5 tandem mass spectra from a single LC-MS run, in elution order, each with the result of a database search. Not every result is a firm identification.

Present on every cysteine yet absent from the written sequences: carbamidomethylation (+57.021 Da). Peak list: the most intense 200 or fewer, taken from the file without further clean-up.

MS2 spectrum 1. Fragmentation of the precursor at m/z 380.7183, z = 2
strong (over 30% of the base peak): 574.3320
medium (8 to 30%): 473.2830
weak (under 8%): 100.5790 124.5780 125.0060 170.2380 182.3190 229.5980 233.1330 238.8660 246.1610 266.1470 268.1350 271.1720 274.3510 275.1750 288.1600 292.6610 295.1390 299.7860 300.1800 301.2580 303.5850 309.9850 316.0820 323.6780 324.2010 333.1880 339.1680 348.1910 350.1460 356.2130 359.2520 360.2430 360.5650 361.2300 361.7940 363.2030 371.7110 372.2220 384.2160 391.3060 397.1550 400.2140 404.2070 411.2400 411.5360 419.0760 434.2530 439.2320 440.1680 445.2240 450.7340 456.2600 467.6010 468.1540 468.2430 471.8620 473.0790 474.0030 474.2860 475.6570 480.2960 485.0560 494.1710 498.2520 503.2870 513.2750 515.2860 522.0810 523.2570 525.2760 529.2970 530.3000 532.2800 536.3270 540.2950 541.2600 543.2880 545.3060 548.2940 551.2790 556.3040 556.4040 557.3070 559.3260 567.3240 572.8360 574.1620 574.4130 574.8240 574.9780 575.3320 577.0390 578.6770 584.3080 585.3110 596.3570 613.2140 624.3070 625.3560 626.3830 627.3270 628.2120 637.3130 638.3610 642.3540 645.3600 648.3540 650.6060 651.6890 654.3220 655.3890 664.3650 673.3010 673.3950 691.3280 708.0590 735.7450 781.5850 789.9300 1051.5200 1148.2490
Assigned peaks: [(473.2830, "y4"), (574.3320, "y5"), (673.3950, "y6"), (288.1600, "b3"), (515.2860, "b5"), (456.2600, "y4-NH3"), (655.3890, "y6-H2O"), (498.2520, "b5-NH3"), (371.7110, "precursor-H2O++"), (474.2860, "y4 isotope")]
Possible identities:
#1 SVTNLAR	0.80
Observed mass: 759.422 Da

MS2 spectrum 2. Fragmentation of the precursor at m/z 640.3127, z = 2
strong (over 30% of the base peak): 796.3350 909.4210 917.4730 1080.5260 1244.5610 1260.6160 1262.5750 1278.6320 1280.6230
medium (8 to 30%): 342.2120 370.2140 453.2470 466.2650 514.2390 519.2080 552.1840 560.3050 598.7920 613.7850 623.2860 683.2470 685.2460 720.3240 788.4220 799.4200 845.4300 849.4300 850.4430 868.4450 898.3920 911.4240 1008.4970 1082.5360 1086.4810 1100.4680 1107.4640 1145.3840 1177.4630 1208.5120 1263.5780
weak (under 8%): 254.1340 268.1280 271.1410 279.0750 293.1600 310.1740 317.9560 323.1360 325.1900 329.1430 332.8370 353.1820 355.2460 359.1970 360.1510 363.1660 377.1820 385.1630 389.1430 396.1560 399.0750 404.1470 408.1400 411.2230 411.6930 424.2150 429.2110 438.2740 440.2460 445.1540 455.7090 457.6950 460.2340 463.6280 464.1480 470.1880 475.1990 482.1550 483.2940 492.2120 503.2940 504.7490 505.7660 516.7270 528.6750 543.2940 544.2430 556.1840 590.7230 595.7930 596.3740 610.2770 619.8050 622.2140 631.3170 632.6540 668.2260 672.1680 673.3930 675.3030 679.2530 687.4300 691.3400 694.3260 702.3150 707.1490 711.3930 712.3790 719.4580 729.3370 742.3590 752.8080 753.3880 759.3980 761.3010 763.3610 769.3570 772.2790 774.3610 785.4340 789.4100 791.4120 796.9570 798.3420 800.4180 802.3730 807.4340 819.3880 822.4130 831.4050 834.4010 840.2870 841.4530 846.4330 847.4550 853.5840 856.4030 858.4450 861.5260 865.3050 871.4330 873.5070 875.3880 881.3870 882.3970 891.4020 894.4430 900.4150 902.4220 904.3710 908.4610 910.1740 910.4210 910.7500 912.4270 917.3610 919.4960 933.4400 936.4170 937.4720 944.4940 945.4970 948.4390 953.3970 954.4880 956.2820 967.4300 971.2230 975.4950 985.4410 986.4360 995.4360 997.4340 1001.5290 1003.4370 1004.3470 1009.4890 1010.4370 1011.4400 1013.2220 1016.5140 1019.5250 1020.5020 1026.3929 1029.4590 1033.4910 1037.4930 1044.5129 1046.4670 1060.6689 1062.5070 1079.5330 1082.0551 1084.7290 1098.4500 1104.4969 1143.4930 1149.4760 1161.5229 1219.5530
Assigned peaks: no assignments
Possible identities: no confident match
Observed mass: 1278.611 Da

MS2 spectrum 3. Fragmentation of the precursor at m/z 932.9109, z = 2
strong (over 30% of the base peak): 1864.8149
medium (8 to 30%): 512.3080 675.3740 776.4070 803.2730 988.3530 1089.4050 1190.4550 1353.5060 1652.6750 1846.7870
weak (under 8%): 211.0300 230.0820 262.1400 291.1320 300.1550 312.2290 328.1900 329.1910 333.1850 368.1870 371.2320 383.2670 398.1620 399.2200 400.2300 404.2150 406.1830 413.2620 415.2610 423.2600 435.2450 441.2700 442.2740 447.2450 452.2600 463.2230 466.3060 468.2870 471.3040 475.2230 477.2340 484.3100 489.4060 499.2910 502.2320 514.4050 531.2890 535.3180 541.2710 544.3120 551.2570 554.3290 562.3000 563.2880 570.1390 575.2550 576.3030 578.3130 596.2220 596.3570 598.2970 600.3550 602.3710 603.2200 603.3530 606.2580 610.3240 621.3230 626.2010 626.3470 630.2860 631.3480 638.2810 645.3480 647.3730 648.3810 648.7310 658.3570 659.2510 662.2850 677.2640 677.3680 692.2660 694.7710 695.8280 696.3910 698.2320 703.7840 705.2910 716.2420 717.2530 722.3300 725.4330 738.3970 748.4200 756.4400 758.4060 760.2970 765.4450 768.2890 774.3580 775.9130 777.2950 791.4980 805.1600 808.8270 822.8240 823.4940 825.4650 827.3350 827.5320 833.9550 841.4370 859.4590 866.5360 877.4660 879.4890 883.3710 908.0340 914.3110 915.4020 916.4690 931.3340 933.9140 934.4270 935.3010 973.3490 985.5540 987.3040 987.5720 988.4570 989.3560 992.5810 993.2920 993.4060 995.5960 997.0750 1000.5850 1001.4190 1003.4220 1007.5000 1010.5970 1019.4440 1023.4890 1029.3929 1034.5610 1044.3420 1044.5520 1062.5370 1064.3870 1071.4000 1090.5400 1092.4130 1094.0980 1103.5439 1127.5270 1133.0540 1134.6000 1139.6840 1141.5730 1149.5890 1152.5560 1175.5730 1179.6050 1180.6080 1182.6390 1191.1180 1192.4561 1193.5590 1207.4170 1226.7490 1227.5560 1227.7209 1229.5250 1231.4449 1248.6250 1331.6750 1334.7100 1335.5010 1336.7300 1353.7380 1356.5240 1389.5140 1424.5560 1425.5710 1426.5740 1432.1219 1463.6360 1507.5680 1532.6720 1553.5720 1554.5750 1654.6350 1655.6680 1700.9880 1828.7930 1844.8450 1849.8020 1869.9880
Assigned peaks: no assignments
Possible identities: unidentified
Observed mass: 1863.807 Da

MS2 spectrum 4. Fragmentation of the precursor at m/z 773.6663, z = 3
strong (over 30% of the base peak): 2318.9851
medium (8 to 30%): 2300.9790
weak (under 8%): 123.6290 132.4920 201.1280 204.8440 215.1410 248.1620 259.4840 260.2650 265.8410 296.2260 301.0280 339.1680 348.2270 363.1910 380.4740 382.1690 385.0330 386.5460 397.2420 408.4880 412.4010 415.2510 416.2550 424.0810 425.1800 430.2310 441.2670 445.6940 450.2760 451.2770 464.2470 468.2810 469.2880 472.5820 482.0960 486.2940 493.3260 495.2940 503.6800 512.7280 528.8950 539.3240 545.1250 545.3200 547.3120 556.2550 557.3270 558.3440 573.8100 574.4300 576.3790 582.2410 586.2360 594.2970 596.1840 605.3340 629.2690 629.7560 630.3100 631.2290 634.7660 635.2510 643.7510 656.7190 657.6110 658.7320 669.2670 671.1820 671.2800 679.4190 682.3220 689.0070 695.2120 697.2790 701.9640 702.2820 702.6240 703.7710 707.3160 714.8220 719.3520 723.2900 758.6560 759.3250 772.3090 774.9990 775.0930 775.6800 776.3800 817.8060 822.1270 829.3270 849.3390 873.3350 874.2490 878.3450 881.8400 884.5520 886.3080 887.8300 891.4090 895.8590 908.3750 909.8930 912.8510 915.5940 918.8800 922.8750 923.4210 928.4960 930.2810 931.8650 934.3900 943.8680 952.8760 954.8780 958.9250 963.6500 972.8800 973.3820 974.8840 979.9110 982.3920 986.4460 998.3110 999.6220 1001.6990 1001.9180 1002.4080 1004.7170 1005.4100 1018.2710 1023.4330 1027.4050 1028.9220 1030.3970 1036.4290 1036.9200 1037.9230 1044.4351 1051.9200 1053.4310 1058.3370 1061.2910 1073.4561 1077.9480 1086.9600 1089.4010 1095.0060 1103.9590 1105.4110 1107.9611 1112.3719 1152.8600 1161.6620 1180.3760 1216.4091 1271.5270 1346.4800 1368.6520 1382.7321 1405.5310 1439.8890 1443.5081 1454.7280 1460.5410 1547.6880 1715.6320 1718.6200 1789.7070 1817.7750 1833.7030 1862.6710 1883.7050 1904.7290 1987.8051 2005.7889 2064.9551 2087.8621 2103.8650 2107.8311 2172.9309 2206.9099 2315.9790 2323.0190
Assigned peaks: no assignments
Possible identities: no peptide assigned
Observed mass: 2317.977 Da

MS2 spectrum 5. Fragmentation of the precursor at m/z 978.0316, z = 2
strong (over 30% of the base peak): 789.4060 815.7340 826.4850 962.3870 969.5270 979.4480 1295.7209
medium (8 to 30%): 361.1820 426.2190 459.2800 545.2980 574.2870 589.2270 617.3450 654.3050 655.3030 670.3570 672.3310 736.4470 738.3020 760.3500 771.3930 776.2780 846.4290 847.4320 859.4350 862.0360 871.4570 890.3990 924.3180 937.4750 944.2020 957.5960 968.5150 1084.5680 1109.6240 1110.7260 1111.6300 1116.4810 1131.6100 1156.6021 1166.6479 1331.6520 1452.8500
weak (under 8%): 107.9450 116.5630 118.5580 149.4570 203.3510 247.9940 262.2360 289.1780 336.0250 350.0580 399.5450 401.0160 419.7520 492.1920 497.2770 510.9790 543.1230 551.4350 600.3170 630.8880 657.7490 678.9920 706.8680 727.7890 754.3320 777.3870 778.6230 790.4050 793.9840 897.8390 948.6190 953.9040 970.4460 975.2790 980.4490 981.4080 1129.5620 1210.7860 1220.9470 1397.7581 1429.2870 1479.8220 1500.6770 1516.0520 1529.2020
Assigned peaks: no assignments
Possible identities: unassigned
Observed mass: 1954.049 Da

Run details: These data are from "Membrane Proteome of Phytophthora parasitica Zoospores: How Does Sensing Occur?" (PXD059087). Species: Phytophthora nicotianae. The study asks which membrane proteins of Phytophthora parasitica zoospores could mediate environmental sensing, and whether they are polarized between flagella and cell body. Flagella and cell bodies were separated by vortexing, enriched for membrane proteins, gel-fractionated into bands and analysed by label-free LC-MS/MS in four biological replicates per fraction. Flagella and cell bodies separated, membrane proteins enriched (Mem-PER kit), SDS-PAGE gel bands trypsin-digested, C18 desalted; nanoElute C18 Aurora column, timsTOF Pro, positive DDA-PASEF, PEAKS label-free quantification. Protease used: trypsin. Instrument | timsTOF Pro.